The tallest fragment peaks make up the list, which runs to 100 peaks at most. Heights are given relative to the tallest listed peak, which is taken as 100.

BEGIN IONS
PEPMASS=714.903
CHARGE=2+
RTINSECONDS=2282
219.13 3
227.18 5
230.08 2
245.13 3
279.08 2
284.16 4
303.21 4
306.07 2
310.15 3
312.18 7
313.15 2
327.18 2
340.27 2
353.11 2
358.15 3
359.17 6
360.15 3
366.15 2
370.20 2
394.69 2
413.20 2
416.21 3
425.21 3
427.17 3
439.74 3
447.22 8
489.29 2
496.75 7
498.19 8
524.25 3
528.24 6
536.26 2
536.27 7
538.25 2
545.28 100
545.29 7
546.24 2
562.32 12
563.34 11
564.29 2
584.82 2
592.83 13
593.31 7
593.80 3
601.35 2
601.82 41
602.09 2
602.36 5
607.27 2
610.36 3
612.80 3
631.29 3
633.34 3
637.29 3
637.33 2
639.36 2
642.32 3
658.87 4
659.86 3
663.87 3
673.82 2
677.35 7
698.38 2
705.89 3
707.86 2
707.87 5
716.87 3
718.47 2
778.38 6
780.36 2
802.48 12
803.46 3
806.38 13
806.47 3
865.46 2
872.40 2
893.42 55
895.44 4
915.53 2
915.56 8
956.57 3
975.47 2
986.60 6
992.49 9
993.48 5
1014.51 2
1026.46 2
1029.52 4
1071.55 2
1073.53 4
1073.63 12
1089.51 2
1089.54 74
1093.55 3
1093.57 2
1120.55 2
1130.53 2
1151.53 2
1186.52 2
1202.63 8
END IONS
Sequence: LILPVSEDHLHR (65%) or IILPVSEDHLHR (30%)
Peak labels for the first candidate: 312.18 = y2 | 562.32 = y4 | 677.35 = y5 | 806.38 = y6 | 893.42 = y7 | 447.22 = y7^2+ | 992.49 = y8 | 496.75 = y8^2+ | 1089.54 = y9 | 545.28 = y9^2+ | 1202.63 = y10 | 601.82 = y10^2+ | 227.18 = b2 | 545.29 = y4-17 | 394.69 = y6-18^2+ | 975.47 = y8-17 | 536.27 = y9-18^2+ | 413.20 = int(PVSE)

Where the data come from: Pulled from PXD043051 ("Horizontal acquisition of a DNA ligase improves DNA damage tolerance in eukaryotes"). The sample analysed here came from Adineta vaga. Experimental condition: material: whole animal soluble protein extract. The protease used was trypsin. Instrument of acquisition: timsTOF Pro.